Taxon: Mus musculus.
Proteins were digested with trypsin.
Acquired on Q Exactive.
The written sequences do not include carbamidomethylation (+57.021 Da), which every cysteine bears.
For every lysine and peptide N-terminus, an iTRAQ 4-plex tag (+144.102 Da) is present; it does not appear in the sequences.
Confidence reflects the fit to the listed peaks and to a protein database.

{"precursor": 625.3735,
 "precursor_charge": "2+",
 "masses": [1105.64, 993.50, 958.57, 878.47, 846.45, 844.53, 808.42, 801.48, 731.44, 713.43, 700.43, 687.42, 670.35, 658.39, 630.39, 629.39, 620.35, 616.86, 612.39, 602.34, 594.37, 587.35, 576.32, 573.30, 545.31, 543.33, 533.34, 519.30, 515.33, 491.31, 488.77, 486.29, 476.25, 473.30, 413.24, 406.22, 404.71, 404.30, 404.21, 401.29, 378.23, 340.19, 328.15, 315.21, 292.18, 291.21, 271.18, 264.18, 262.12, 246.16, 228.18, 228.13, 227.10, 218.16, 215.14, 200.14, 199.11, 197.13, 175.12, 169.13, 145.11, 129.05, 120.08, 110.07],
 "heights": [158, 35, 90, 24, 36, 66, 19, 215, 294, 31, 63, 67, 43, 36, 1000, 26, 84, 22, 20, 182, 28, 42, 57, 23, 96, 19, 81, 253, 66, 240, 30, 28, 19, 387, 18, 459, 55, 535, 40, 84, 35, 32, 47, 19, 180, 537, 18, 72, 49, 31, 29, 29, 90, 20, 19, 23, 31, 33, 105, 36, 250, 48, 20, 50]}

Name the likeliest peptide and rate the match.
FNITPEIK - firm

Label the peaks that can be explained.
630.39 is y4; 291.21 is y1; 404.30 is y2; 406.22 is b2; 731.44 is y5; 519.30 is b3; 145.11 is whole tag; 491.31 is a3; 602.34 is b4-H2O; 292.18 is b1; 227.10 is int PE; 958.57 is y7; 620.35 is b4; 533.34 is y3; 264.18 is a1; 515.33 is y3-H2O; 844.53 is y6; 328.15 is int TPE; 846.45 is b6; 378.23 is a2; 197.13 is int IT-H2O; 340.19 is int PEI; 199.11 is int TP; 713.43 is y5-H2O; 228.13 is int NI; 200.14 is int NI-CO; 616.86 is precursor-NH3++; 120.08 is immonium F; 612.39 is y4-H2O; 215.14 is int IT

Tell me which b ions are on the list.
b1, b2, b3, b4 and b6.

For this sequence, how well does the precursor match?
theoretical_mz=625.3734; error=+0.2 ppm.

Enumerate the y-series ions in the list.
y1, y2, y3, y4, y5, y6 and y7.